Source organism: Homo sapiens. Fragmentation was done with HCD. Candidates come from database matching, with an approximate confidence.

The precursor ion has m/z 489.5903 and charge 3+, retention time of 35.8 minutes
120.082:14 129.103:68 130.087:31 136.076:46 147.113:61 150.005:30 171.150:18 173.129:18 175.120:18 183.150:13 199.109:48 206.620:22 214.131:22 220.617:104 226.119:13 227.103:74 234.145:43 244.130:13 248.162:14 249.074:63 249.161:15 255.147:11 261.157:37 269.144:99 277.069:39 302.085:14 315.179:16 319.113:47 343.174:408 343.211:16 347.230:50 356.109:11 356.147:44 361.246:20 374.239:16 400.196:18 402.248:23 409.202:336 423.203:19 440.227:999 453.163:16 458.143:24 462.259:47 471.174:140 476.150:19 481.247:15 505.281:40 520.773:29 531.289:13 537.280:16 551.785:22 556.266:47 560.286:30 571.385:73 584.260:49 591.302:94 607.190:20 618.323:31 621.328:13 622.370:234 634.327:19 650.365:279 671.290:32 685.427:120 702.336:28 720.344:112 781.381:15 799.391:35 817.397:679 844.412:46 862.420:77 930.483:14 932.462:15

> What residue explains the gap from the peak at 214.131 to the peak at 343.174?
They sit 129.043 apart, and that matches glutamate (E) (residue mass 129.043).

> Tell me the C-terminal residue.
K = lysine.

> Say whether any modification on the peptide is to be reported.
Negative.

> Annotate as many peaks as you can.
| m/z | ion |
|---|---|
| 147.113 | y_1 +K |
| 234.145 | y_2 +S |
| 347.230 | y_3 +L |
| 462.259 | y_4 +D |
| 591.302 | y_5 +E |
| 720.344 | y_6 +E |
| 817.397 | y_7 +P |
| 409.202 | y_7^2 |
| 930.483 | y_8 +L |
| 214.131 | b_2 +RG |
| 343.174 | b_3 +E |
| 440.227 | b_4 +P |
| 220.617 | b_4^2 |
| 537.280 | b_5 +P |
| 269.144 | b_5^2 |
| 650.365 | b_6 +L |
| 129.103 | y_1-18 |
| 130.087 | y_1-17 |
| 702.336 | y_6-18 |
| 799.391 | y_7-18 |
| 400.196 | y_7-18^2 |
| 423.203 | b_4-17 |
| 315.179 | a_3 |
| 622.370 | a_6 |
| 199.109 | internal-EP-28 |
| 227.103 | internal-EP |
| 356.147 | internal-PEE |
| 471.174 | internal-PEED |
| 584.260 | internal-PEEDL |
| 671.290 | internal-PEEDLS |

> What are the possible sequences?
RGEPPLPEEDLSK 0.99

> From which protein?
Eukaryotic translation initiation factor 3 subunit H (EIF3H, O15372), residues 291 to 303.